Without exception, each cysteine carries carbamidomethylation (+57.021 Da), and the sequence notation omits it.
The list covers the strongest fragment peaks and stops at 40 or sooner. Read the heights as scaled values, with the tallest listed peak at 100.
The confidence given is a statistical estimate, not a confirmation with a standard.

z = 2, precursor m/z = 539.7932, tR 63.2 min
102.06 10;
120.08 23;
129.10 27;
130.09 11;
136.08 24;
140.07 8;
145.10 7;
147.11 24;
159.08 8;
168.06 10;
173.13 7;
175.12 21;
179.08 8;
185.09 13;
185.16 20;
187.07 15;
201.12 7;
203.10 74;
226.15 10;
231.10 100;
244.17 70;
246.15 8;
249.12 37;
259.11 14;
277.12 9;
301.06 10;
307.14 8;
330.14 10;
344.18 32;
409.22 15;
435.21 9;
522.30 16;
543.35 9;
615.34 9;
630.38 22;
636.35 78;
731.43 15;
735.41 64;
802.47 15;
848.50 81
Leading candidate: EFATSVSIPK (prob. 99%)
Calculated mass: 1077.5706 Da
Share of listed intensity explained: 32%
Protein: glycerophosphodiester phosphodiesterase (AXG93_537s1030, A0A176WEJ8)
Residues: 708-717
What each peak is:
244.17 y2
249.12 a2
129.10 y1-H2O
147.11 y1
120.08 imm F
630.38 y6
731.43 y7
802.47 y8
259.11 b2-H2O
130.09 y1-NH3
330.14 b3-H2O
102.06 a1
226.15 y2-H2O
277.12 b2
543.35 y5

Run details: Sample source (organism): Marchantia polymorpha. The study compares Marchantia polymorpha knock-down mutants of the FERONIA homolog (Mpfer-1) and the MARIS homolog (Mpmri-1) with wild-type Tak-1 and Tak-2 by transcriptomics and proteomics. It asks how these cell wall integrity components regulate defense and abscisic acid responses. Digest: trypsin. Instrument used: Q Exactive Plus. Fragmentation used: HCD.